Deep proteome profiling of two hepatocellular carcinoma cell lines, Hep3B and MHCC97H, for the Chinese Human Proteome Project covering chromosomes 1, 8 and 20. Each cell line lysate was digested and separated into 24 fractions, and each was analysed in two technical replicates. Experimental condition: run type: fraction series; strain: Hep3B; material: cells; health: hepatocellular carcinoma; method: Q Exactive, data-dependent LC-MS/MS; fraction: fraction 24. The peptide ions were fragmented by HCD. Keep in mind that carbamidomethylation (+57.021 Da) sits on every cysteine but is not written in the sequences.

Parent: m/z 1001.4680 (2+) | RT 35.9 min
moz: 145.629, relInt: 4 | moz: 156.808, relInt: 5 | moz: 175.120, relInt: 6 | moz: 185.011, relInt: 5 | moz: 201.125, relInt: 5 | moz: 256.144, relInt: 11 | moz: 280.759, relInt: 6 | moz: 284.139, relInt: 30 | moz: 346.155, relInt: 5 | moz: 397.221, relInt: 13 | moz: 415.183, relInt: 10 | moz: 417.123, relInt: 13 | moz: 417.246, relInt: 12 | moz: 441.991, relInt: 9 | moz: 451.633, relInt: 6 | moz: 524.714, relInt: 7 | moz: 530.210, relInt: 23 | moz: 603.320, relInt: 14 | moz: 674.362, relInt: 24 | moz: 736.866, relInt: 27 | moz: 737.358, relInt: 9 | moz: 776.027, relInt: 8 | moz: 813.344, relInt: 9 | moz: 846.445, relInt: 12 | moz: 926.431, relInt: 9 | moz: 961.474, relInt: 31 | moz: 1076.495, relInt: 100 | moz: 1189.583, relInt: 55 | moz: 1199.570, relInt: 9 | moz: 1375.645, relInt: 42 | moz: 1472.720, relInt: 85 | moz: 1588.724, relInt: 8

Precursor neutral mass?
Computed: 2000.921 Da. Method: (m/z − 1.00728) × 2.

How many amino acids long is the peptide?
17 residues in total.

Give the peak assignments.
- 175.12: y1+
- 417.25: y3+
- 603.32: y4+
- 674.36: y5+
- 846.45: y7+
- 961.47: y8+
- 1076.50: y9+
- 1189.58: y10+
- 1375.65: y11+
- 1472.72: y12+
- 736.87: y12++
- 415.18: b4+
- 530.21: b5+
- 813.34: b7+
- 926.43: b8+
- 256.14: internal PW-CO
- 284.14: internal PW
- 397.22: internal PWL
- 417.12: internal GEDD

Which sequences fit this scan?
LGEDDPWLDDTAAWIER 90%

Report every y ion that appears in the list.
y1, y3, y4, y5, y7, y8, y9, y10, y11 and y12.

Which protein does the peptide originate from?
U4/U6.U5 tri-snRNP-associated protein 1 (SART1, O43290), residues 190 to 206.

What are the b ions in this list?
b4, b5, b7 and b8.